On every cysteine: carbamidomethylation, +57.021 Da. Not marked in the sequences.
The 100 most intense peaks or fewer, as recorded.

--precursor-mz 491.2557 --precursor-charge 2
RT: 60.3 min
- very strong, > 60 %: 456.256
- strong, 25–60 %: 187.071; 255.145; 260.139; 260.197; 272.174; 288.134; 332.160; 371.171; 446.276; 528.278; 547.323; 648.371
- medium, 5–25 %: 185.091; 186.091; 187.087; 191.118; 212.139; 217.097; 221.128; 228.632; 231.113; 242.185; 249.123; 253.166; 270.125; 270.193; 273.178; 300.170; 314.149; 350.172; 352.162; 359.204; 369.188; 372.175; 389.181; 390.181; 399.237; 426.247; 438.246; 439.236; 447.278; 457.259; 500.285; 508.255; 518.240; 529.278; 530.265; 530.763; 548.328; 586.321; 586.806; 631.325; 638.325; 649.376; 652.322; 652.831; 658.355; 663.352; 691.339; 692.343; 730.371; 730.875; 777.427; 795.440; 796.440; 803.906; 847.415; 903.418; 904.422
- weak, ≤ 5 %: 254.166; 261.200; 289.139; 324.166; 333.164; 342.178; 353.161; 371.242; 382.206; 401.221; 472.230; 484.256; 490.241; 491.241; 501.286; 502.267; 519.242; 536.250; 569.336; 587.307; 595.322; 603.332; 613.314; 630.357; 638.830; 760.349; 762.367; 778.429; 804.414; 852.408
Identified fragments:
y2 260.197
y3 446.276
y4 547.323
y5 648.371
y6 795.440
b2 187.071
y2-H2O 242.185
y5-H2O 630.357
y6-H2O 777.427
int(FTT-H2O) 332.160
int(FTT) 350.172
int(TTW-H2O) 371.171
int(TTW) 389.181
int(TWL) 401.221
int(TTWL) 502.267
int(FTTW) 536.250
y2 13C 261.200
int(FTT-H2O) 13C 333.164
int(TTW-H2O) 13C 372.175
int(TTW) 13C 390.181
y3 13C 447.278
y4 13C 548.328
y5 13C 649.376
y6-H2O 13C 778.429
y6 13C 796.440
Sequence: DAFTTWLK
Match probability: 99%
Modifications: none
Bond coverage: 5 of 7
Source protein: Letm1 RBD domain-containing protein (LMXM_21_1555, E9AVE2)
Measured neutral mass: 980.497 Da
Order not shown by the fragments: D1-A2, L7-K8

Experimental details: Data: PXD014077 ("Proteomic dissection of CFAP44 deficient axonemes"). In terms of species, the sample is from Leishmania mexicana MHOM/GT/2001/U1103. Promastigotes extracted with 1% octylglucoside, then 1M NaCl; flagellar skeletons purified by sucrose gradient centrifugation; FASP tryptic digestion; LC-MS/MS on Q Exactive; label-free quantitation (SINQ). Sample conditions: strain: MHOM/GT/2001/U1103 Cas9 T7; material: flagellar skeletons (axonemes) of promastigotes; genotype: parental (Cas9 T7); extract: detergent- and salt-insoluble flagellar skeleton fraction. Digest: trypsin. Instrument used: Q Exactive. Fragmentation used: HCD.